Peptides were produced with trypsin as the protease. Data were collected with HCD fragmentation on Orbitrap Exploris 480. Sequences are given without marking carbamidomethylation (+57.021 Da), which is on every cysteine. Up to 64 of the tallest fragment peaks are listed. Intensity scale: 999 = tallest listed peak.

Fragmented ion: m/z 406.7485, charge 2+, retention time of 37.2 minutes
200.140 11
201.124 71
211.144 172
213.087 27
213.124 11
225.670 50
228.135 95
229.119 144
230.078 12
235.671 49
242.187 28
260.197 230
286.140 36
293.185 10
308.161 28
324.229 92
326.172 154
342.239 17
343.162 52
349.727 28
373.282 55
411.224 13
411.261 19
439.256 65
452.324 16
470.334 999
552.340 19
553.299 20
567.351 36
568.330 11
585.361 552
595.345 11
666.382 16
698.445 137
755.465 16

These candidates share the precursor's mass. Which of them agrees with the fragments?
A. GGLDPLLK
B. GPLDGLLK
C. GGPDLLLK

A, sequence GGLDPLLK.

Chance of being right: 99%
Matched peaks:
* 200.140 = a3+
* 201.124 = int LD-CO
* 211.144 = int PL
* 213.087 = int DP
* 228.135 = b3+
* 229.119 = int LD
* 235.671 = y4++
* 242.187 = y2-H2O+
* 260.197 = y2+
* 286.140 = int GLD
* 293.185 = y5++
* 324.229 = int PLL
* 326.172 = int LDP
* 343.162 = b4+
* 349.727 = y6++
* 373.282 = y3+
* 439.256 = int LDPL
* 452.324 = y4-H2O+
* 470.334 = y4+
* 553.299 = b6+
* 567.351 = y5-H2O+
* 568.330 = y5-NH3+
* 585.361 = y5+
* 666.382 = b7+
* 698.445 = y6+
* 755.465 = y7+